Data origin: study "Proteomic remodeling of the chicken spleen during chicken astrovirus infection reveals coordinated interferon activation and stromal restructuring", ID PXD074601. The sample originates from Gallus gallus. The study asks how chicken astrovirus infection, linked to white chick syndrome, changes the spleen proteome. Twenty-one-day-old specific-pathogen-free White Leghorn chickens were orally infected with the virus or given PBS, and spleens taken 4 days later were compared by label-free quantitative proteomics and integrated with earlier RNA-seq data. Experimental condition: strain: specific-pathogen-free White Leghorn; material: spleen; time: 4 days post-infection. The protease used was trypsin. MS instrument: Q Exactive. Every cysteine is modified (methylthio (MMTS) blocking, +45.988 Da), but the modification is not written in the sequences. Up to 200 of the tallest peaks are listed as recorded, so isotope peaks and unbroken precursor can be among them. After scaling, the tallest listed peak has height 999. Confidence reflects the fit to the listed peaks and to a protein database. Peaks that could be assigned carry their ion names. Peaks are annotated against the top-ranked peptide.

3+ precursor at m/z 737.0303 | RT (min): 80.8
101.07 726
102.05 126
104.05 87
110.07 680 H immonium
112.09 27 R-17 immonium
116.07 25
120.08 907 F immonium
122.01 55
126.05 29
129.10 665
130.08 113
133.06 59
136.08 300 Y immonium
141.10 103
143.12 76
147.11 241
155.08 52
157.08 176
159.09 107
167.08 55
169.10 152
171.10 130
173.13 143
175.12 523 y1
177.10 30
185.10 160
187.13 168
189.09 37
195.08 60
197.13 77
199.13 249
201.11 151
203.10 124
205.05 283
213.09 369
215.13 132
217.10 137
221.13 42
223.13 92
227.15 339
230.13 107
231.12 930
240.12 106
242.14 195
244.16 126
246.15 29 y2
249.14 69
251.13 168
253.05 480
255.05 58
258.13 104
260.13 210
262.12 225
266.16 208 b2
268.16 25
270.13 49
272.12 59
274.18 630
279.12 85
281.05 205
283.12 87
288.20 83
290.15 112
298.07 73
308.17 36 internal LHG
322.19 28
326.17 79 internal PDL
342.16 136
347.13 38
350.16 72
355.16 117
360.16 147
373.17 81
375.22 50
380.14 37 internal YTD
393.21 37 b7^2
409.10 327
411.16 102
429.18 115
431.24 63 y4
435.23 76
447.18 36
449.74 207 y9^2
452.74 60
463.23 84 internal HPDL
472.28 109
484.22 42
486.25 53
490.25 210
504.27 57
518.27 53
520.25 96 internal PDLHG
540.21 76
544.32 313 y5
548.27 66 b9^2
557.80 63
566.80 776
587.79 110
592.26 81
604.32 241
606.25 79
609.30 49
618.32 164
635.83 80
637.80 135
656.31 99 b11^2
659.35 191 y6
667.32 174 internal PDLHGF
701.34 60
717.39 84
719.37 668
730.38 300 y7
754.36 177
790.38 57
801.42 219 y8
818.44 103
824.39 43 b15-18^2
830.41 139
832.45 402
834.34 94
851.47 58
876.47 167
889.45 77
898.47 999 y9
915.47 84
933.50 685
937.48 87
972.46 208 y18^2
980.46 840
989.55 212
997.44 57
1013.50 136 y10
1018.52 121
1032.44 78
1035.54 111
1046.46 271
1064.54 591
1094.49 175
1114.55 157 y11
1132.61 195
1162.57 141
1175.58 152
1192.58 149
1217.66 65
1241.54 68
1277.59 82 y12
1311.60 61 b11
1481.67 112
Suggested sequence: KHPDLHGFYTDPAADLANAR
Chance of being right: 0.99
Other possibilities: none in contention
Modifications: none
Error: -1.0 ppm
Bond coverage: 13 of 19
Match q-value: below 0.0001
Protein match: NADH dehydrogenase [ubiquinone] 1 beta subcomplex subunit 11, mitochondrial (NDUFB11, A0A8V0X535)
Residues: 50-69
Stretches of unproven order: K1-H2, P3-G7, A17-N18
Probably mixed in: CMQMTLTQTDVR (2+), giving y2 274.18, b3 409.10, y5 618.32, y6 719.37, y7 832.45, y8 933.50, y9 1064.54